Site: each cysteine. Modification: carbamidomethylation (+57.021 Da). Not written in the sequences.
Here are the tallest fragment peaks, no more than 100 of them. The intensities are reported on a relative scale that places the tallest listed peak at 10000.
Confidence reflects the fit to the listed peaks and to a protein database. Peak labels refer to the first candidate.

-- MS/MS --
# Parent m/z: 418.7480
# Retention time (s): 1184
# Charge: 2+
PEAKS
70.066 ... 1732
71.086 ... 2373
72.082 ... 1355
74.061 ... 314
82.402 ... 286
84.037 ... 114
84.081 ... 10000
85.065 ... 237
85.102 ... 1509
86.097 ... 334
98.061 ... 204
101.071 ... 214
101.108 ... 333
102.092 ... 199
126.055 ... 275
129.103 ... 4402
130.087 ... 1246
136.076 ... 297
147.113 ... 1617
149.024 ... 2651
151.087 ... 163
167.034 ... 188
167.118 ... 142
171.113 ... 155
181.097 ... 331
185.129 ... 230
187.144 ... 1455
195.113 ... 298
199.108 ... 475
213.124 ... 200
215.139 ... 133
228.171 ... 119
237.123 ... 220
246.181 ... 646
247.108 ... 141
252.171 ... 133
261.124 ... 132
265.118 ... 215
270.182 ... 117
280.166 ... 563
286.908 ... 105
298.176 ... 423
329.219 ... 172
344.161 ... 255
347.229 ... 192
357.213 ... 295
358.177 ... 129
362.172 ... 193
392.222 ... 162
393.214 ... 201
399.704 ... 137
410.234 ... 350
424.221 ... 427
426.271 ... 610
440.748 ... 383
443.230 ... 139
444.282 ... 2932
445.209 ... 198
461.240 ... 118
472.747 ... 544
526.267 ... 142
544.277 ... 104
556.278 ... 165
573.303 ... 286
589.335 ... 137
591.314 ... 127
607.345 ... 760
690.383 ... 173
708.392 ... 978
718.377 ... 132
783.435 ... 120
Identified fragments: 147.113 [y1 +K], 246.181 [y2 +V], 347.229 [y3 +T], 444.282 [y4 +P], 607.345 [y5 +Y], 708.392 [y6 +T], 393.214 [b3 +KTY], 591.314 [b5 +PT], 690.383 [b6 +V], 129.103 [y1-H2O], 130.087 [y1-NH3], 228.171 [y2-H2O], 329.219 [y3-H2O], 426.271 [y4-H2O], 589.335 [y5-H2O], 213.124 [b2-NH3], 237.123 [b4-NH3++], 573.303 [b5-H2O], 101.108 [a1], 410.234 [precursor-NH3++], 280.166 [internal-PTV-H2O], 298.176 [internal-PTV], 344.161 [internal-TYP-H2O], 362.172 [internal-TYP], 461.240 [internal-YPTV], 70.066 [P immonium], 72.082 [V immonium], 74.061 [T immonium], 84.081 [K-NH3 immonium], 136.076 [Y immonium]
Matches:
- KTYPTVK, 0.99
Modifications: none
Precursor error: +1.3 ppm
Explained intensity: 66%
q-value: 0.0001
Source protein: Nuclear factor NF-kappa-B p100 subunit (NFKB2, Q00653)
Species: Homo sapiens
Measured neutral mass: 835.481 Da

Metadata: Source species: Homo sapiens. The study examines how two DNA damaging agents, etoposide and hydroxyurea, change the phosphorylation of the NF-kB subunit RelA and its binding partners over time in U2OS cells. HA-tagged RelA was immunoprecipitated from cells treated for 30, 60 or 120 min or from DMSO controls, in three biological replicates, and phosphopeptides were quantified label-free. Experimental condition: strain: U2OS expressing HA-RelA; material: HA-RelA immunoprecipitate from cell lysate; genotype: stable HA-RelA expression; extract: TiO2 phosphopeptide enrichment; medium: DMEM with 10% fetal bovine serum. Proteins were digested with trypsin. Measured on Q Exactive HF (CID).